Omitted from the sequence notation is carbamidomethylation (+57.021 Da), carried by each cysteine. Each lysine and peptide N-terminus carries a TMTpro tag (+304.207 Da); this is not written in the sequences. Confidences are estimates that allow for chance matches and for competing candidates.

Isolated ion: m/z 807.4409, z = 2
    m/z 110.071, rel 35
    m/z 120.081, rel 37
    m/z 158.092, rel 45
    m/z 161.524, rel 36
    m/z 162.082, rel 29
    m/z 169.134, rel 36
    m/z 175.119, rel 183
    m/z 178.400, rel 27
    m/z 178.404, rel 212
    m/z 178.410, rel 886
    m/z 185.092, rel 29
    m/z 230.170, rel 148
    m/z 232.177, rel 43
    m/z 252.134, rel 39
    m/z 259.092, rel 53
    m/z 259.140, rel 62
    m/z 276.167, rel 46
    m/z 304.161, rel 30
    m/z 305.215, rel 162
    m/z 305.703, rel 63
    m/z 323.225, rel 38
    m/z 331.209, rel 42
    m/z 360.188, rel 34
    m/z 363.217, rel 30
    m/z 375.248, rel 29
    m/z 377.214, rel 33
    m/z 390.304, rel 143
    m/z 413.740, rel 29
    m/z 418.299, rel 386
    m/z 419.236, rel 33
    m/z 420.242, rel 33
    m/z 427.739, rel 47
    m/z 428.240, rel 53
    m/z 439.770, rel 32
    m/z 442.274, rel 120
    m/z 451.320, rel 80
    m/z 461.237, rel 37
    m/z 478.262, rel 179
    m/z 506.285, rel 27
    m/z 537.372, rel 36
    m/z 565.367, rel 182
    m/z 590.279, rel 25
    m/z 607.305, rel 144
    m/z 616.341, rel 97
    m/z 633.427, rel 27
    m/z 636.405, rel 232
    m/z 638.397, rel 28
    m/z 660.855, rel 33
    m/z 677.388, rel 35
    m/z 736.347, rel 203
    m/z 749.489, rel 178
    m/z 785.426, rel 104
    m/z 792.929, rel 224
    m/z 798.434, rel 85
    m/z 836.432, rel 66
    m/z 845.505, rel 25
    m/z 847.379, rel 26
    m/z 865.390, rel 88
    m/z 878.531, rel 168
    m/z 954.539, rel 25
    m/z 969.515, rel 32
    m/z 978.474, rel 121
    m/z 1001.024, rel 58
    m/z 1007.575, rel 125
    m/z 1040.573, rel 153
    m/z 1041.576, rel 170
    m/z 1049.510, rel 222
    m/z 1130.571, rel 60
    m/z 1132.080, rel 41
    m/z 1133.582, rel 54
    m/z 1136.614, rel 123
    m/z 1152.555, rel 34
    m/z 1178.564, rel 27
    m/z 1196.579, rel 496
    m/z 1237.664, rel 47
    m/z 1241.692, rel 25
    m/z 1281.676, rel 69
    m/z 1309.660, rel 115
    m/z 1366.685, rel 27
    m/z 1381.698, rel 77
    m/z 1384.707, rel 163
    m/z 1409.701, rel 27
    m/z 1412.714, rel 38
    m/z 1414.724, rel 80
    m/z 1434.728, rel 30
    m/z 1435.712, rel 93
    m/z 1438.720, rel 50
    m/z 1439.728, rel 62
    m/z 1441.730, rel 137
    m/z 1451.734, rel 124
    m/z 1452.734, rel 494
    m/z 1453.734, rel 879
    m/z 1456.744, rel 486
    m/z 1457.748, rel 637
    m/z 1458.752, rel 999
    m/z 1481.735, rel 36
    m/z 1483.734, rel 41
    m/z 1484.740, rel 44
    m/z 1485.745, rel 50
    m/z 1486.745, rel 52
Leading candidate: LFAIEEETTTR - high, 99%
Modified residues: only the fixed ones
Monoisotopic mass: 1612.8633 Da
Backbone bonds with an ion: 10 of 10
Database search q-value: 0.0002
Species: Homo sapiens
Measured neutral mass: 1612.867 Da
Peak annotations: y1 175.12, y2 276.17, y3 377.21, y4 478.26, y5 607.31, y6 736.35, y7 865.39, y8 978.47, y9 1049.51, y10 1196.58, b1 418.30, b2 565.37, b3 636.41, b4 749.49, b5 878.53, b6 1007.58, b7 1136.61, b8 1237.66, y1-NH3 158.09, y2-NH3 259.14, y3-NH3 360.19, y4-NH3 461.24, y5-NH3 590.28, y7-H2O 847.38, y10-H2O 1178.56, a1 390.30, a2 537.37, parent-H2O^2+ 798.43, imm. F 120.08, cleaved tag 305.22

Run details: The biological source of the sample is Homo sapiens. Sample conditions: strain: HCT116; material: cell lysate; extract: soluble fraction after 48-58 °C heat gradient; multiplexed treatments: water control, O-acetyl-ADP-ribose, ADP-ribose, nicotinamide, NAD, AMP (1 mM each). Proteins were proteolysed with trypsin. The instrument was Orbitrap Fusion Lumos, and the fragmentation method was HCD.